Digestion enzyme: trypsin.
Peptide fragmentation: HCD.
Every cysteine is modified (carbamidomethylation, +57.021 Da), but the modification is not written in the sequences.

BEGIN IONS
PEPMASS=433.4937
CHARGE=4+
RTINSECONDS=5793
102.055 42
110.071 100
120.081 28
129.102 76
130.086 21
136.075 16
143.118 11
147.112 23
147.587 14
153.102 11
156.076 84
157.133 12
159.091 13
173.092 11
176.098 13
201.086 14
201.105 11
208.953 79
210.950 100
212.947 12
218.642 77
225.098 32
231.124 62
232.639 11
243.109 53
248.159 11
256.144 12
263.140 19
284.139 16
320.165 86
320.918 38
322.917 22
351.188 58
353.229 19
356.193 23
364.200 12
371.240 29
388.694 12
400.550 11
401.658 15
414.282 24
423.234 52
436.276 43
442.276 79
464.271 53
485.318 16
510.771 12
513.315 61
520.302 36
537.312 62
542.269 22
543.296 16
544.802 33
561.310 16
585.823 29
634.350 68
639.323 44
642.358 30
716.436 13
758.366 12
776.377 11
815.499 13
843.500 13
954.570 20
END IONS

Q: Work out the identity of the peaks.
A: y1 at 147.11 | y2 at 248.16 | y6 at 716.44 | y7 at 815.50 | y9(2+) at 520.30 | y10(2+) at 585.82 | y11(2+) at 634.35 | y11(3+) at 423.23 | b2(2+) at 147.59 | b3 at 351.19 | b3(2+) at 176.10 | b4 at 464.27 | b4(2+) at 232.64 | y1-H2O at 129.10 | y1-NH3 at 130.09 | a4 at 436.28 | imm. H at 110.07

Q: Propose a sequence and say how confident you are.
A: RHGIPMSHVARQITK
Confidence in the match: 99%
Competing matches: none close

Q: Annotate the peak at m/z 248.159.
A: Ion y2 is the peak at m/z 248.159: the last 2 residues (TK), charge 1+.

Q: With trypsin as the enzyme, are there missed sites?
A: Yes, 2: after R1 and R11.

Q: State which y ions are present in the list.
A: y1, y2, y6, y7, y9, y10 and y11.

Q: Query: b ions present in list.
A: b2, b3 and b4.